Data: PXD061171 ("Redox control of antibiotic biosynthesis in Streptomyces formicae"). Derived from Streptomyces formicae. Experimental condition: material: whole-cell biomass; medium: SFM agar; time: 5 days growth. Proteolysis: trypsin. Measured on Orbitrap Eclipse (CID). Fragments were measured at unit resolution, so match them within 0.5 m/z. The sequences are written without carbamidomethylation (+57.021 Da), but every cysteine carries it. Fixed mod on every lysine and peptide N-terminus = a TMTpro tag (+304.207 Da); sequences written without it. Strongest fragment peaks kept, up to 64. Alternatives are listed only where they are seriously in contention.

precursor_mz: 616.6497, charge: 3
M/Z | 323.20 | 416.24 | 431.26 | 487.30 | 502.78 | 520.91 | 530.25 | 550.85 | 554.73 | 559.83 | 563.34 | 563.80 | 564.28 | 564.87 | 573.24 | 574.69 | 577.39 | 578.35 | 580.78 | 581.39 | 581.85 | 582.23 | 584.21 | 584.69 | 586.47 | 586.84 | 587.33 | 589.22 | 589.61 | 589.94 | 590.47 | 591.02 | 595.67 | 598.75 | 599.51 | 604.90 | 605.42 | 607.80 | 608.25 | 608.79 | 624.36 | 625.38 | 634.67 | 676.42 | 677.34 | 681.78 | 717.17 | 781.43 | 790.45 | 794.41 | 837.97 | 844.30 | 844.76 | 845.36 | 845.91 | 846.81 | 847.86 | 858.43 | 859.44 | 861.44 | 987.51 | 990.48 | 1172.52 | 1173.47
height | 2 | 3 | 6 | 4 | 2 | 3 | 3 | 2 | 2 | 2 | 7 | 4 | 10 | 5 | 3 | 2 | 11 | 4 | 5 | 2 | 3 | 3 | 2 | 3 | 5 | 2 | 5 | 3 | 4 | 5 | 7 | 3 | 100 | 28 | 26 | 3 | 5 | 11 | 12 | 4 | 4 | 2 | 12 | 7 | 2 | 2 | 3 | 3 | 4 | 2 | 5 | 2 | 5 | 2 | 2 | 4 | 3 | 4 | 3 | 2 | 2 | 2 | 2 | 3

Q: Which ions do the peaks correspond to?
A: b3 at 577.39, b4 at 676.42, y4 at 487.30, y5 at 624.36, b3 13C at 578.35, b5 at 790.45, y7 at 858.43, y3 at 416.24, b4 13C at 677.34, y10 at 1172.52, y10^2 at 586.84, b6 at 861.44, y8 at 987.51, y5 13C at 625.38, b7 at 990.48

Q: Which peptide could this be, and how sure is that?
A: GNTVNAESM[Oxidation]HAQLR - 99%

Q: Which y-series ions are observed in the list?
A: y3, y4, y5, y7, y8 and y10.

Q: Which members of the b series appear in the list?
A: b3, b4, b5, b6 and b7.

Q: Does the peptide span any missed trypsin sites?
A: None.

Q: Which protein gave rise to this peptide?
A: Urease subunit alpha (ureC, A0A291Q0W6), residues 204 to 217.